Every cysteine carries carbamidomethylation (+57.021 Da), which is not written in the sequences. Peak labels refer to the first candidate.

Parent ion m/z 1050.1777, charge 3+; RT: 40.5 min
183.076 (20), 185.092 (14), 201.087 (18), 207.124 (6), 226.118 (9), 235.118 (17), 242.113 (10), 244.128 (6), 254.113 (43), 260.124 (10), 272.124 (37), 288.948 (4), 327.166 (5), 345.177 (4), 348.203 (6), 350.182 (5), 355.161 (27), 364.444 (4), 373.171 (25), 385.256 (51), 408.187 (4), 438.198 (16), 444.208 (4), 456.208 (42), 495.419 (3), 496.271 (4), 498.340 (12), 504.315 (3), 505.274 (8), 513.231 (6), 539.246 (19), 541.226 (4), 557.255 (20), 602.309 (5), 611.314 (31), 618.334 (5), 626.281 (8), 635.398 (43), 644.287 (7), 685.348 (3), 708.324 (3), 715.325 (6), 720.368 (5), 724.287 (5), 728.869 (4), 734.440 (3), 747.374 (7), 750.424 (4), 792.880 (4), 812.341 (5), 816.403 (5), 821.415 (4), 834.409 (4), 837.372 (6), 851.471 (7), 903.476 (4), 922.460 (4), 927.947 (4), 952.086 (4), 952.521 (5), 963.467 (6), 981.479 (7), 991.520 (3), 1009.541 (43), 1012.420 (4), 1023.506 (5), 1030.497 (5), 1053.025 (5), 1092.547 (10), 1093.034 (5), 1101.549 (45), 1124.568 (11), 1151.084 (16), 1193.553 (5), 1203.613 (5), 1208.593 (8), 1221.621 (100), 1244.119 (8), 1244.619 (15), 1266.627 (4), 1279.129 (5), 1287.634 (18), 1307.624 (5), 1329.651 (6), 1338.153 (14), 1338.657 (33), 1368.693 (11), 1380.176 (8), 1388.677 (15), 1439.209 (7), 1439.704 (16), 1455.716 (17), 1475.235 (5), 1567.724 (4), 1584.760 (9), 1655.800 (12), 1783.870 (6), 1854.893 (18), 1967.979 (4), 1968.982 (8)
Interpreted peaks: 385.256 [y3 +PLR] | 498.340 [y4 +I] | 635.398 [y5 +H] | 750.424 [y6 +D] | 851.471 [y7 +T] | 952.521 [y8 +T] | 1009.541 [y9 +G] | 505.274 [y9²⁺] | 1124.568 [y10 +D] | 1221.621 [y11 +P] | 611.314 [y11²⁺] | 1368.693 [y12 +F] | 1455.716 [y13 +S] | 1584.760 [y14 +E] | 792.880 [y14²⁺] | 1655.800 [y15 +A] | 1783.870 [y16 +Q] | 1854.893 [y17 +A] | 927.947 [y17²⁺] | 1967.979 [y18 +I] | 1053.025 [y19²⁺ +H] | 1101.549 [y20²⁺ +P] | 1151.084 [y21²⁺ +V] | 1208.593 [y22²⁺ +D] | 1244.119 [y23²⁺ +A] | 1287.634 [y24²⁺ +S] | 1338.153 [y25²⁺ +T] | 1388.677 [y26²⁺ +T] | 1439.209 [y27²⁺ +T] | 201.087 [b2 +[Acetyl]-AS] | 272.124 [b3 +A] | 373.171 [b4 +T] | 496.271 [y9-H2O²⁺] | 1203.613 [y11-H2O] | 602.309 [y11-H2O²⁺] | 1567.724 [y14-NH3] | 1092.547 [y20-H2O²⁺] | 1093.034 [y20-NH3²⁺] | 1279.129 [y24-NH3²⁺] | 1329.651 [y25-NH3²⁺] | 1380.176 [y26-NH3²⁺] | 183.076 [b2-H2O] | 254.113 [b3-H2O] | 355.161 [b4-H2O] | 456.208 [b5-H2O] | 557.255 [b6-H2O] | 644.287 [b7-H2O] | 715.325 [b8-H2O] | 244.128 [a3] | 345.177 [a4] | 207.124 [internal PH-CO] | 235.118 [internal PH] | 242.113 [internal SAT-H2O] | 260.124 [internal SAT] | 348.203 [internal PHI] | 618.334 [internal PHIAQA] | 1244.619 [y23²⁺ M+1] | 1338.657 [y25²⁺ M+1] | 1439.704 [y27²⁺ M+1] | 1968.982 [y18 M+1]
Hits: {"[Acetyl]-ASATTTSADVPHIAQAESFPDGTTDHIPLR": 0.99}
Formula: C135H210N38O49 | Calculated monoisotopic mass: 3147.5109 Da | Taxon: Chaetomium thermophilum | Neutral mass: 3147.511 Da | Residues whose order the peaks leave open: A1-S2, P28-R30

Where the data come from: This sample is of Thermochaetoides thermophila origin. Conditions of this sample: material: purified mitochondrial complex I. Enzymatic digestion was performed using trypsin. Fragment spectra were generated by HCD and measured on Orbitrap Fusion Lumos.